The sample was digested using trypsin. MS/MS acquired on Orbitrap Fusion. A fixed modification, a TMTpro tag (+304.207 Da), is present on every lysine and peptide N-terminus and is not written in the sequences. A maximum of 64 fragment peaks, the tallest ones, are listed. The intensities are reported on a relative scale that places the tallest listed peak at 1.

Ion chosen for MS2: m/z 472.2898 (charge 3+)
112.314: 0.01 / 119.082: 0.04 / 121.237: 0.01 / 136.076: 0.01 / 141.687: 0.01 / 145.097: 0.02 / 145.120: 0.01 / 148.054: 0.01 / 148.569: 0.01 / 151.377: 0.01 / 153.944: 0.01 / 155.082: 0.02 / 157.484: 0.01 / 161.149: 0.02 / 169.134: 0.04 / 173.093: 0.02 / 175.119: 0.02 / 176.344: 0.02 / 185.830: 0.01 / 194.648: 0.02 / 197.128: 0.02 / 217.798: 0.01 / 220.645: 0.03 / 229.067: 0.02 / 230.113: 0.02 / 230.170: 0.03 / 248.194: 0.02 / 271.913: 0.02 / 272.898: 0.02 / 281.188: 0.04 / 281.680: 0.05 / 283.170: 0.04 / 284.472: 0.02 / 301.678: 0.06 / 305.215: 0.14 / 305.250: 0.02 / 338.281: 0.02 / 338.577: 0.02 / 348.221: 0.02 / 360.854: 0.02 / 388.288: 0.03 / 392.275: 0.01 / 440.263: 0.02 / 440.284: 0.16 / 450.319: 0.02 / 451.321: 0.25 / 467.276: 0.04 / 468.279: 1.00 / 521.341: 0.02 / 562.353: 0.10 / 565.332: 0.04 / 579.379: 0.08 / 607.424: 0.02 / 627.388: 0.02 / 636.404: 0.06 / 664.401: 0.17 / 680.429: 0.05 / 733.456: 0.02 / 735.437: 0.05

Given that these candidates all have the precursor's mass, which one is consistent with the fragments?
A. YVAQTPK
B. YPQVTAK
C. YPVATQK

Answer: C

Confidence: secure
Explained peaks: y(1) = 451.321, y(2) = 579.379, y(3) = 680.429, b(1) = 468.279, b(2) = 565.332, b(3) = 664.401, b(4) = 735.437, y(2)-NH3 = 562.353, y(2)-NH3++ = 281.680, y(4)-H2O = 733.456, a(1) = 440.284, a(3) = 636.404, internal-AT-CO = 145.097, internal-AT-H2O = 155.082, internal-PV-CO = 169.134, internal-AT = 173.093, internal-PV = 197.128, internal-TQ = 230.113, Y immonium = 136.076, cleaved tag = 305.215